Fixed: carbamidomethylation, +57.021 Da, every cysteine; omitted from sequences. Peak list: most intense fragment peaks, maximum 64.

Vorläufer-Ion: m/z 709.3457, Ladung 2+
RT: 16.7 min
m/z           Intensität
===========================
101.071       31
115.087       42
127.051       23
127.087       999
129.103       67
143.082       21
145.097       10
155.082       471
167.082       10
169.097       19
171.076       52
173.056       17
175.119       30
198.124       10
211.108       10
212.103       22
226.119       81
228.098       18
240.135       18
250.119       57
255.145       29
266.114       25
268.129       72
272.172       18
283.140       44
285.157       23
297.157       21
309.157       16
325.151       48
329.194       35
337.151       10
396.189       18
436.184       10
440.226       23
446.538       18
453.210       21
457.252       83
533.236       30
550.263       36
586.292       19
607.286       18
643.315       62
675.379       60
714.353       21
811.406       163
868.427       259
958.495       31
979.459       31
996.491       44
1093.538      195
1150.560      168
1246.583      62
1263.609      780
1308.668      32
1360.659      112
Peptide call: GPP(ox)GPQGPAGEQGPR [probable, 90%]
Modified residues: oxidation on P3 | Chemical formula: C59H92N20O21 | Mass error: +1.6 ppm | Intensity explained: 91% | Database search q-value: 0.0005
Labelled peaks: 127.087 a2, 1263.609 y13, 155.082 b2, 868.427 y9, 1093.538 y11, 1150.560 y12, 811.406 y8, 1360.659 y14, 457.252 y4, 226.119 internal PQ, 268.129 b3, 643.315 y6, 1246.583 y13-NH3, 250.119 b3-H2O, 171.076 internal P(ox)G, 325.151 b4, 996.491 y10, 283.140 internal GPQ, 550.263 b6, 329.194 y3, 101.071 imm Q, 979.459 y10-NH3, 533.236 b6-NH3, 175.119 y1, 255.145 y2-NH3, 440.226 y4-NH3, 453.210 internal P(ox)GPQG, 143.082 internal P(ox)G-CO, 297.157 a4, 714.353 y7, 169.097 internal PA, 586.292 y5, 272.172 y2, 607.286 b7, 396.189 internal P(ox)GPQ, 240.135 a3, 198.124 internal PQ-CO, 211.108 internal PP(ox)

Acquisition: The material is from Equus caballus. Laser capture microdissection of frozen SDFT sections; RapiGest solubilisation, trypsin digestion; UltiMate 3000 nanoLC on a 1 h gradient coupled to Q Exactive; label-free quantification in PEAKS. The enzyme used for digestion was trypsin. The measurements were made on Q Exactive.